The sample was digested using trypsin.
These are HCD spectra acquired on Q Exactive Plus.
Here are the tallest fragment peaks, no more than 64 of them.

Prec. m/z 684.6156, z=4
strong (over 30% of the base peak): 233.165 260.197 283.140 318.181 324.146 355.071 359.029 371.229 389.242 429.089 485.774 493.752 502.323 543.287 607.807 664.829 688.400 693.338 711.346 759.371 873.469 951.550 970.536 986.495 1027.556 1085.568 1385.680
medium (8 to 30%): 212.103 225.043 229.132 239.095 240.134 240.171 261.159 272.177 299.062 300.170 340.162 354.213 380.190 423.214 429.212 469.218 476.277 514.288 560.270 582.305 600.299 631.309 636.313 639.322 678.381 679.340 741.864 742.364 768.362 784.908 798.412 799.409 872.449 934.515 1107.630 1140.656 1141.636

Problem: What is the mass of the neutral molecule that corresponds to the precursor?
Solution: 2734.433 Da, found by subtracting 1.00728 from the m/z and multiplying the difference by 4.

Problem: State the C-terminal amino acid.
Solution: It is lysine (K).

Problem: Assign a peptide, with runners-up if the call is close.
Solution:
* WHVHAQINVEGGGPIIGPGQWIEIK [98%]

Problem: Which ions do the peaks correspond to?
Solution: int GGP 212.103, y2 260.197, int WI-CO 272.177, int PGQ 283.140, int WI 300.170, b2 324.146, int GPGQ 340.162, y3-H2O 371.229, b6++ 380.190, y3 389.242, b3 423.214, int WIE 429.212, int PGQW 469.218, y8++ 485.774, b8++ 493.752, y4 502.323, y9++ 514.288, b9++ 543.287, b4 560.270, int PGQWI 582.305, b10++ 607.807, b5 631.309, b11++ 636.313, b12++ 664.829, y5 688.400, b13++ 693.338, int PGQWIE 711.346, b14++ 741.864, b14++ M+1 742.364, b6 759.371, b15++ 798.412, b7 872.449, y8 970.536, b8 986.495, y9 1027.556, b9 1085.568, y10 1140.656, b13 1385.680

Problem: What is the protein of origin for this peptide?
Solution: Methane monooxygenase/ammonia monooxygenase subunit B (LMG27198_06180, A0A9W6GU36, Methylocystis echinoides), residues 132 to 156.

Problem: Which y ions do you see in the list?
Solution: y2, y3, y4, y5, y8, y9 and y10.

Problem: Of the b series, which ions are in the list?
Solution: b2, b3, b4, b5, b6, b7, b8, b9, b10, b11, b12, b13, b14 and b15.